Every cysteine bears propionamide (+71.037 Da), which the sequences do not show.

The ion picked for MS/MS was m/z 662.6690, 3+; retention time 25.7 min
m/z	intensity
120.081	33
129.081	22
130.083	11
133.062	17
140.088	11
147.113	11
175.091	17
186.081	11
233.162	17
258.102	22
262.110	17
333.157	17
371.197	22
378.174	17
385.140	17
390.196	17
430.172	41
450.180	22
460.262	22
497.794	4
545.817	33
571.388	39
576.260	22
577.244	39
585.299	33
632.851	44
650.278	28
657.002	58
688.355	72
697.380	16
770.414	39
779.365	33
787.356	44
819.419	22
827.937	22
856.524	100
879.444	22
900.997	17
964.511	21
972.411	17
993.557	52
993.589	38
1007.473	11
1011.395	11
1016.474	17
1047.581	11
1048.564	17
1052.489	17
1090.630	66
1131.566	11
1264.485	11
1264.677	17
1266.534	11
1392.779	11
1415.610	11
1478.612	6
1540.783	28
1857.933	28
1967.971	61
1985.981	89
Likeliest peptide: QGFNFQCPHGEVLVAIR
Match probability: 99%
Calculated monoisotopic mass: 1984.9942 Da
Matched intensity: 50%
From protein: Dermatopontin (dpt, A0A8C4NS42)
Position in protein: 34-50
Measured neutral mass: 1984.985 Da
Order not fixed by the main ion series: G2-F3, F5-Q6, G10-V12, L13-R17
Assignments: 120.08 (Imm-F), 333.16 (b3), 430.17 (b4-NH3), 450.18 (int. FQC), 545.82 (y10++), 571.39 (y5), 576.26 (b5-H2O), 577.24 (b5-NH3), 632.85 (y11++), 657.00 (precursor-NH3+++), 688.36 (y12-NH3++), 770.41 (y13++), 856.52 (y8), 993.59 (y9), 1090.63 (y10), 1264.68 (y11), 1415.61 (b12), 1857.93 (y16), 1985.98 (precursor)

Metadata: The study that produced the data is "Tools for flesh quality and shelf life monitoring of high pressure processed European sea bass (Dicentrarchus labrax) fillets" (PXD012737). Biological source: Dicentrarchus labrax. Myofibrillar (Tris/DTT/SDS) or sarcoplasmic (Tris) muscle extracts, acrylamide alkylation, short-GeLC in-gel trypsin digestion, C18 cleanup; nanoLC ChromXP C18 45 min gradient, TripleTOF 5600, IDA library of pooled mixture then SWATH per pool. Sample conditions: run type: pooled QC. Proteolytic enzyme: trypsin. Analysis was carried out on TripleTOF 5600.